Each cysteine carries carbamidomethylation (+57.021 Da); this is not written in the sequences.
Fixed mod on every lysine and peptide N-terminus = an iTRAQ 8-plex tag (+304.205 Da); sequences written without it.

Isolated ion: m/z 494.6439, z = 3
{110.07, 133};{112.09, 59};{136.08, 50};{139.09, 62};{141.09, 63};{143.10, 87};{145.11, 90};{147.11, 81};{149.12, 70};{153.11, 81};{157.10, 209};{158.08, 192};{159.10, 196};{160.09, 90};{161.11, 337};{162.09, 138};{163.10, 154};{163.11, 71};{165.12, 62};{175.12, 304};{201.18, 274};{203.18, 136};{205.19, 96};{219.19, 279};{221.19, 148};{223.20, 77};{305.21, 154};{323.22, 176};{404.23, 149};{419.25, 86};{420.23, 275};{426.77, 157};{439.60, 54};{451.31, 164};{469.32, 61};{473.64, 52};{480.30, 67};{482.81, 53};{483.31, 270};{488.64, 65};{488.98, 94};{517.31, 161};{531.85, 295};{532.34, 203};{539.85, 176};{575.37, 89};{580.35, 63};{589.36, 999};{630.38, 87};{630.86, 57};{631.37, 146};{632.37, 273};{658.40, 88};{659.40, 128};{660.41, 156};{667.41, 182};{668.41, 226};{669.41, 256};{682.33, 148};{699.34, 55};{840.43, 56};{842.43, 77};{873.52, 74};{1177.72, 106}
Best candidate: DKLIATGR
Estimated confidence: 0.99
PTMs: only the fixed ones | Calculated monoisotopic mass: 1480.9187 Da | Cleavages seen: 6 of 7 | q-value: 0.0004 | From protein: T-complex protein 1 subunit eta (PHATRDRAFT_37131, B7G279) | Location: 45-52 | Observed mass: 1480.910 Da
Identified fragments:
ion	m/z
immonium R-NH3	112.09
y1	175.12
whole tag	305.21
y4	404.23
b1	420.23
b2²⁺	426.77
b3²⁺	483.31
p-H2O³⁺	488.64
p-NH3³⁺	488.98
y5	517.31
y7²⁺	531.85
b4²⁺	539.85
b5²⁺	575.37
y6	630.38

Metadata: The biological material was derived from Phaeodactylum tricornutum. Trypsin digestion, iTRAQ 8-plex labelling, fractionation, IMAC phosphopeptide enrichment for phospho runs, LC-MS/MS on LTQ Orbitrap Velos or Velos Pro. The sample: material: cells. Digestion enzyme: trypsin. MS instrument: LTQ Orbitrap Velos.